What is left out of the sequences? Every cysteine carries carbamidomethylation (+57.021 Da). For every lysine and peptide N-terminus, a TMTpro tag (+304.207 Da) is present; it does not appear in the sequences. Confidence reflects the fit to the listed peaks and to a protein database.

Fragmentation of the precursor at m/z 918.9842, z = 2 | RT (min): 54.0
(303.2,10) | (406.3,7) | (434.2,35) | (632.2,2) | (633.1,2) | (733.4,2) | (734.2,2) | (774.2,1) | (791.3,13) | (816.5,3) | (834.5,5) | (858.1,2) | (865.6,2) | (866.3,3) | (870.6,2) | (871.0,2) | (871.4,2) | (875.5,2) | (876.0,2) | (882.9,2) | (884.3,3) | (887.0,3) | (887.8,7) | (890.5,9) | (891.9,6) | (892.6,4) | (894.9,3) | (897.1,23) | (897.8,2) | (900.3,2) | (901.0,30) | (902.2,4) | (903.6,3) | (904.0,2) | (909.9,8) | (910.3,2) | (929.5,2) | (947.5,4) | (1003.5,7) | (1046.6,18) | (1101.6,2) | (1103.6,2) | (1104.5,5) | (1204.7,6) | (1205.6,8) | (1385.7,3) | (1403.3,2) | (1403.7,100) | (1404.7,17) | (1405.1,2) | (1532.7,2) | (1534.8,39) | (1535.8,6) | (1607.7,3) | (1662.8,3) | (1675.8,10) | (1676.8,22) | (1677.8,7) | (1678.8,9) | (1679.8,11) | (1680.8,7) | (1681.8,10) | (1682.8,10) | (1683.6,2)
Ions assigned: 303.2 y3+; 406.3 a1+; 434.2 b1+; 632.2 b3+; 733.4 b4+; 791.3 y9+; 816.5 b5-H2O+; 834.5 b5+; 890.5 y10+; 909.9 parent-H2O++; 929.5 b6-H2O+; 947.5 b6+; 1003.5 y11+; 1046.6 b7+; 1103.6 b8+; 1104.5 y12+; 1204.7 b9+; 1205.6 y13+; 1385.7 y15-H2O+; 1403.7 y15+; 1404.7 y15+ isotope; 1534.8 b13+; 1535.8 b13+ isotope; 1662.8 b15+
Best candidate: EPTTTLVGTGSADGAR
Estimated probability: 0.99
Runners-up: none close
PTMs: only the fixed ones; Chemical formula: C70[13C]7H130N20[15N]2O29; Calculated mass: 1835.9550 Da; Error: -0.6 ppm; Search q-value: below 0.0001; Protein match: Uncharacterized protein (KY5_0160c, A0A291Q100); Order not fixed by the main ion series: P2-T3, G10-D13, G14-A15

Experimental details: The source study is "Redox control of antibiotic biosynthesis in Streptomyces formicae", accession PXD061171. The sample originates from Streptomyces formicae. Protease used: trypsin. Acquisition: CID on Orbitrap Eclipse. Expect fragment mass errors of up to 0.5 m/z.